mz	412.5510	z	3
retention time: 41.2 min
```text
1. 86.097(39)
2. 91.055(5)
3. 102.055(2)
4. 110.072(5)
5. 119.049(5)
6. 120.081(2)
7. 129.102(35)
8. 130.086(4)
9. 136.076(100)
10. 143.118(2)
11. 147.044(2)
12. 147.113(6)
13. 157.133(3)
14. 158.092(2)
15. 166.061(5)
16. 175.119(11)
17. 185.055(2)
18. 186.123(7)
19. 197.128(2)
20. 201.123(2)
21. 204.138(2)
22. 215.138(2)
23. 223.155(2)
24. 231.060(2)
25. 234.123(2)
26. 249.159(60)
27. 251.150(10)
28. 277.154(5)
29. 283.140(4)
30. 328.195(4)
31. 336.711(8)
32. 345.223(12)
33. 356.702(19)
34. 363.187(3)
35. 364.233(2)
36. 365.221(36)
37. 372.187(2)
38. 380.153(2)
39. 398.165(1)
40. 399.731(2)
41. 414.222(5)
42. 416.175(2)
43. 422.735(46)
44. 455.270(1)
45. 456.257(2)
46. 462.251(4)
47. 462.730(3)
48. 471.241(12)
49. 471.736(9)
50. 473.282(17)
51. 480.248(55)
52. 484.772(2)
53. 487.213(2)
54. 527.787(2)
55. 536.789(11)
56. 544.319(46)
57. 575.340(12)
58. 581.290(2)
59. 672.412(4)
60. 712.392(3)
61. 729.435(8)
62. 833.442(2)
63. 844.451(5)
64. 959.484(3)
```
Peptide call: YIDDGKAQGIR - 99%
Monoisotopic mass: 1234.6306 Da
Error: +0.5 ppm
Explained intensity: 75%
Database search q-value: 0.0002
Residues whose order the peaks leave open: G9-I10
Peak labels:
```text
1. 86.097(39) = L/I immonium
2. 91.055(5) = ?
3. 102.055(2) = ?
4. 110.072(5) = ?
5. 119.049(5) = ?
6. 120.081(2) = ?
7. 129.102(35) = ?
8. 130.086(4) = ?
9. 136.076(100) = Y immonium
10. 143.118(2) = ?
11. 147.044(2) = ?
12. 147.113(6) = ?
13. 157.133(3) = ?
14. 158.092(2) = y1-NH3
15. 166.061(5) = ?
16. 175.119(11) = y1
17. 185.055(2) = ?
18. 186.123(7) = internal GK
19. 197.128(2) = ?
20. 201.123(2) = ?
21. 204.138(2) = ?
22. 215.138(2) = ?
23. 223.155(2) = ?
24. 231.060(2) = internal DD
25. 234.123(2) = ?
26. 249.159(60) = a2
27. 251.150(10) = ?
28. 277.154(5) = b2
29. 283.140(4) = ?
30. 328.195(4) = y3-NH3
31. 336.711(8) = y6++
32. 345.223(12) = y3
33. 356.702(19) = ?
34. 363.187(3) = ?
35. 364.233(2) = ?
36. 365.221(36) = y7++
37. 372.187(2) = internal DGKA
38. 380.153(2) = ?
39. 398.165(1) = ?
40. 399.731(2) = ?
41. 414.222(5) = y8-NH3++
42. 416.175(2) = internal DDGK
43. 422.735(46) = y8++
44. 455.270(1) = y4-H2O
45. 456.257(2) = y4-NH3
46. 462.251(4) = ?
47. 462.730(3) = ?
48. 471.241(12) = y9-H2O++
49. 471.736(9) = y9-NH3++
50. 473.282(17) = y4
51. 480.248(55) = y9++
52. 484.772(2) = ?
53. 487.213(2) = ?
54. 527.787(2) = y10-H2O++
55. 536.789(11) = y10++
56. 544.319(46) = y5
57. 575.340(12) = ?
58. 581.290(2) = ?
59. 672.412(4) = y6
60. 712.392(3) = ?
61. 729.435(8) = y7
62. 833.442(2) = ?
63. 844.451(5) = ?
64. 959.484(3) = y9
```

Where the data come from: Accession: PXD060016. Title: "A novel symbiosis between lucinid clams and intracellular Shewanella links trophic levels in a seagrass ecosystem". Recorded for this sample: organism: Loripes orbiculatus with symbionts (Candidatus Thiodiazotropha taylori, Shewanella sp.); material: gill tissue; setting: intertidal seagrass sediment. Protein cleavage by trypsin. Instrument: Q Exactive HF (fragmentation by HCD).